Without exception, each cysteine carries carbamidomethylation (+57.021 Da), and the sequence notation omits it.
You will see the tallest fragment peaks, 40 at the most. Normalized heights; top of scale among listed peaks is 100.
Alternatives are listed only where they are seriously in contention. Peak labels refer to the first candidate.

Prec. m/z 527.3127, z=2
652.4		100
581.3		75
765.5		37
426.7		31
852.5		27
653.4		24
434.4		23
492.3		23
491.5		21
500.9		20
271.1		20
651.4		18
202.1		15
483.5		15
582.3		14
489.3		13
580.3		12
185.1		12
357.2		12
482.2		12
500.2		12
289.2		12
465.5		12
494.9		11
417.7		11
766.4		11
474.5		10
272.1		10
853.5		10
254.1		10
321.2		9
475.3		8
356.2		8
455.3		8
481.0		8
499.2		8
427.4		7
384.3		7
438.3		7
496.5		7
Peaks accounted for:
321.2  y2
434.4  y3
581.3  y4
652.4  y5
765.5  y6
852.5  y7
426.7  y7 2+
202.1  b2
289.2  b3
271.1  b3-H2O
384.3  b4-H2O
455.3  b5-H2O
185.1  y1 or b2-NH3
582.3  y4 isotope
653.4  y5 isotope
766.4  y6 isotope
853.5  y7 isotope
Putative peptide: SNSLAFIK(+8.01)R(+10.01) (prob. 99%)
Calculated monoisotopic mass: 1052.6097 Da
Error: +1.0 ppm
Matched intensity: 61%
Bonds covered: 6 of 8
Protein's organism: Homo sapiens
Observed mass: 1052.611 Da

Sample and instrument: The sample originates from Homo sapiens. SILAC-labelled (light/medium/heavy) RPE-1 cells lysed in NP40 buffer; GFP nanotrap immunoisolation; pooled beads eluted in LDS buffer; SDS-PAGE separation; LC-MS/MS on LTQ Orbitrap Velos. Sample conditions: strain: RPE-1; material: cell lysate; extract: GFP nanotrap immunoprecipitation; silac channels: GFP (light), GFP-SNX3 (medium), GFP-SNX12 (heavy). Enzyme used for proteolysis: trypsin. Fragment spectra were generated by CID and measured on LTQ Orbitrap Velos. MS2 resolution: low (0.5 m/z tolerance).